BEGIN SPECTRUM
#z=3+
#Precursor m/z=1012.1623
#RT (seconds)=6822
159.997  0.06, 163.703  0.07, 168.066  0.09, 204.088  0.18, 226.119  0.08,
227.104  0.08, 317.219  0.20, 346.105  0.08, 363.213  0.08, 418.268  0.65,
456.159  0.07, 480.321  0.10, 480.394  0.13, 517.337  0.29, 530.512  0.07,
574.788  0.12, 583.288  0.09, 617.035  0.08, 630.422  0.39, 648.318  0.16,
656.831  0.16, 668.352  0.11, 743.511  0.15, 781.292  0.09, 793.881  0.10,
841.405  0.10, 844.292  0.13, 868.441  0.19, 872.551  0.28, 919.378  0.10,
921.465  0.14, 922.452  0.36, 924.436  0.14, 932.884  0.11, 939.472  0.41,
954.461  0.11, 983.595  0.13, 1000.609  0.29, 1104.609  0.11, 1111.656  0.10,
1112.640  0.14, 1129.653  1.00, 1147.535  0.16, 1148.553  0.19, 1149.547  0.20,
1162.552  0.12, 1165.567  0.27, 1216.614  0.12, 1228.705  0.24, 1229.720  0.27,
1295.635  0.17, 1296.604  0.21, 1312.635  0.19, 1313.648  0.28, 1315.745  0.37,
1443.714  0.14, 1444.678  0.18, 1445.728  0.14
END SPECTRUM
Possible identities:
* QFAAIHAEAPEFMEM(ox)SVEQEILVTGIK (prob. 0.50)
* QFAAIHAEAPEFM(ox)EMSVEQEILVTGIK (prob. 0.40)
Measured neutral mass: 3033.465 Da
Peaks accounted for, taking the likeliest candidate:
int(PE) 227.10
y3 317.22
y4 418.27
y5 517.34
b11^2+ 583.29
y6 630.42
b12-NH3^2+ 648.32
b12^2+ 656.83
b6 668.35
y7 743.51
int(PEFMEM(ox)) 781.29
b8 868.44
y8 872.55
b9-H2O 921.47
b9-NH3 922.45
b9 939.47
y9-NH3 983.60
y9 1000.61
y10-H2O 1111.66
y10-NH3 1112.64
y10 1129.65
y20^2+ 1148.55
b11 1165.57
y11 1228.71
b12 1312.64
b12 13C 1313.65
y12 1315.75
b26^2+ 1444.68

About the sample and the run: Organism(s): Sus scrofa. The sample: material: vocal fold; treatment: decellularized. The sample was digested using trypsin. Measured on Orbitrap Fusion.